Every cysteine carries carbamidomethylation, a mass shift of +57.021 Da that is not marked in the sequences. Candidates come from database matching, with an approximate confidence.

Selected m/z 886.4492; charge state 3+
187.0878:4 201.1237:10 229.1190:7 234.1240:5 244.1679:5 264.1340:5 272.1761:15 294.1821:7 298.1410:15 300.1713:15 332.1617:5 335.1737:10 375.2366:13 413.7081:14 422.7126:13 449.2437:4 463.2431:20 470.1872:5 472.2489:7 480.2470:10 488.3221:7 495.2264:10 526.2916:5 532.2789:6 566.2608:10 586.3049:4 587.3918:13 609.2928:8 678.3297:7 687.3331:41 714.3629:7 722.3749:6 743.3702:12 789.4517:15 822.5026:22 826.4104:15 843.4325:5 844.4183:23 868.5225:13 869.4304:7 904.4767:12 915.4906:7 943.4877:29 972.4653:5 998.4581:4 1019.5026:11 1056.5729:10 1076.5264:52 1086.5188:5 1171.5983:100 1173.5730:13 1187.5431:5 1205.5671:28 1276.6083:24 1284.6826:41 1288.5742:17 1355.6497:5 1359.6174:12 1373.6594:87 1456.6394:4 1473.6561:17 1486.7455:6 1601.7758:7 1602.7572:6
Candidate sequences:
1) IRDETQTVIDLPAEGDDSDVITVR (confidence 0.99)
Chemical formula: C111H185N31O44
Precursor error: +2.5 ppm
Matched intensity: 71%
Cleavages seen: 15 of 23
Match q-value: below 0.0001
Taxon: Bombyx mori
Explained peaks:
187.0878 4 ?
201.1237 10 TV internal
229.1190 7 ID internal
234.1240 5 ?
244.1679 5 ?
264.1340 5 ?
272.1761 15 ?
294.1821 7 ?
298.1410 15 PAE internal
300.1713 15 ?
332.1617 5 ?
335.1737 10 ?
375.2366 13 y3+
413.7081 14 b7-H2O++
422.7126 13 b7++
449.2437 4 ?
463.2431 20 b8-H2O++
470.1872 5 PAEGD internal
472.2489 7 b8++
480.2470 10 ?
488.3221 7 y4+
495.2264 10 ?
526.2916 5 ?
532.2789 6 ?
566.2608 10 ?
586.3049 4 b10++
587.3918 13 y5+
609.2928 8 ?
678.3297 7 y13-H2O++
687.3331 41 y13++
714.3629 7 ?
722.3749 6 ?
743.3702 12 b6+
789.4517 15 y7+
822.5026 22 ?
826.4104 15 b7-H2O+
843.4325 5 ?
844.4183 23 b7+
868.5225 13 ?
869.4304 7 ?
904.4767 12 y8+
915.4906 7 a8+
943.4877 29 b8+
972.4653 5 ?
998.4581 4 ?
1019.5026 11 y9+
1056.5729 10 b9+
1076.5264 52 y10+
1086.5188 5 ?
1171.5983 100 b10+
1173.5730 13 ?
1187.5431 5 ?
1205.5671 28 y11+
1276.6083 24 y12+
1284.6826 41 b11+
1288.5742 17 ?
1355.6497 5 y13-H2O+
1359.6174 12 ?
1373.6594 87 y13+
1456.6394 4 ?
1473.6561 17 ?
1486.7455 6 y14+
1601.7758 7 y15+
1602.7572 6 ?

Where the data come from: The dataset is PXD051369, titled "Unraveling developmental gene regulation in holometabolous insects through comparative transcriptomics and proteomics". Origin (species): Bombyx mori. The proteins had been digested by trypsin. These are HCD spectra acquired on Orbitrap Exploris 480.